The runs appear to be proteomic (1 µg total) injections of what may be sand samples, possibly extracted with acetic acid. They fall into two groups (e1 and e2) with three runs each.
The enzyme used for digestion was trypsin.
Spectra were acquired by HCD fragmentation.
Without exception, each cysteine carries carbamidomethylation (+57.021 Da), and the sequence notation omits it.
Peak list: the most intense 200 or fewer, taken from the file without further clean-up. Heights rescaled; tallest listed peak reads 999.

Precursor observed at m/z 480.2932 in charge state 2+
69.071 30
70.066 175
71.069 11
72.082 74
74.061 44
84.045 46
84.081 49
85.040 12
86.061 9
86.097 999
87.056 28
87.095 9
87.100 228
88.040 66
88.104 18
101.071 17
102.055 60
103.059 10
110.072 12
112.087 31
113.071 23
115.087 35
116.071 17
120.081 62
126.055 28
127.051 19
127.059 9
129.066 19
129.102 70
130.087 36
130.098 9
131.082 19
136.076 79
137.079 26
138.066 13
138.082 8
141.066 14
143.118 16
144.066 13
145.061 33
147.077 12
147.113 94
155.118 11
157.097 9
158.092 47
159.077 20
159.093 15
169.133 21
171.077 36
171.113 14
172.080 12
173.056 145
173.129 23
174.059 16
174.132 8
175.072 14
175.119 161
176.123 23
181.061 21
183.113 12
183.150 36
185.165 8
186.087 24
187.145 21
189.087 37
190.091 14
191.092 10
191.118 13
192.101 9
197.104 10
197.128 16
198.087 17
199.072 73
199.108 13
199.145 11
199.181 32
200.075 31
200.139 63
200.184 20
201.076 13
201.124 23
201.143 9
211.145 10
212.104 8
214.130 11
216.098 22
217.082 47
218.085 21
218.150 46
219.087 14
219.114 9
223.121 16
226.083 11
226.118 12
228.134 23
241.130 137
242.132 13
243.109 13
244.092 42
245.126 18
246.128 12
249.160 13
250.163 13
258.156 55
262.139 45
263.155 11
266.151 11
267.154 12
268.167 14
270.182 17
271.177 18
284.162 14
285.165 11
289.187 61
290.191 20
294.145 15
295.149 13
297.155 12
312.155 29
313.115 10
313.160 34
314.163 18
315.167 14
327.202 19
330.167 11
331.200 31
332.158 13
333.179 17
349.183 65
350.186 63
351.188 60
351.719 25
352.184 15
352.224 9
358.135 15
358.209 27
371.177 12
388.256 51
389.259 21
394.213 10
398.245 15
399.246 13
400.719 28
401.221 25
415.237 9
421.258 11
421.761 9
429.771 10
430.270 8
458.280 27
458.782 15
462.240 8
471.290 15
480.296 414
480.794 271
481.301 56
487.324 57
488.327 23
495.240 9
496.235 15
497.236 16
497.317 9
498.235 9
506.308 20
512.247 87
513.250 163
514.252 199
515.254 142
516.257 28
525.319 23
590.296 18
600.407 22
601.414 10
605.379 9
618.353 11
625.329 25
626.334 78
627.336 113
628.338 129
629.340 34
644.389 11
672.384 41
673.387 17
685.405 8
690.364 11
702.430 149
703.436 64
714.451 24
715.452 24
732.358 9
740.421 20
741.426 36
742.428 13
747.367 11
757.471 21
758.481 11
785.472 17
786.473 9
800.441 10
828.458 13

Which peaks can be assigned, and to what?
y(1) +R (175.119), y(4) +AFI (506.308), y(5) +V (605.379), y(6) +P (702.430), y(6)^2 (351.719), y(7)^2 +R (429.771), b(2) +TR (258.156), b(5) +PVA (525.319), b(6) +F (672.384), b(7) +I (785.472), y(1)-NH3 (158.092), y(2)-NH3 (271.177), y(6)-NH3 (685.405), y(7)-NH3^2 (421.258), b(2)-NH3 (241.130), a(1) (74.061), a(5) (497.317), a(6) (644.389), a(7) (757.471), p-H2O^2 (471.290), p^2 (480.296), int PVA (268.167), int PVAF (415.237), immonium P (70.066), immonium V (72.082), immonium L/I (86.097), immonium R-NH3 (112.087), immonium F (120.081), immonium P M+1 (71.069), immonium L/I M+1 (87.100), immonium L/I M+2 (88.104), y(1) M+1 (176.123), b(2)-NH3 M+1 (242.132), y(6)^2 M+1 (352.224), y(7)-NH3^2 M+1 (421.761), y(7)^2 M+1 (430.270), p^2 M+1 (480.794), p^2 M+2 (481.301), b(6) M+1 (673.387), y(6) M+1 (703.436), a(7) M+1 (758.481), b(7) M+1 (786.473)

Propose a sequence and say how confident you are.
* TRPVAFIR (prob. 0.95)

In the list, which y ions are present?
y1, y4, y5, y6 and y7.

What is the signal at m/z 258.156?
That peak, m/z 258.156, is b(2): the first 2 residues (TR), charge 1+.

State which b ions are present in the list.
b2, b5, b6 and b7.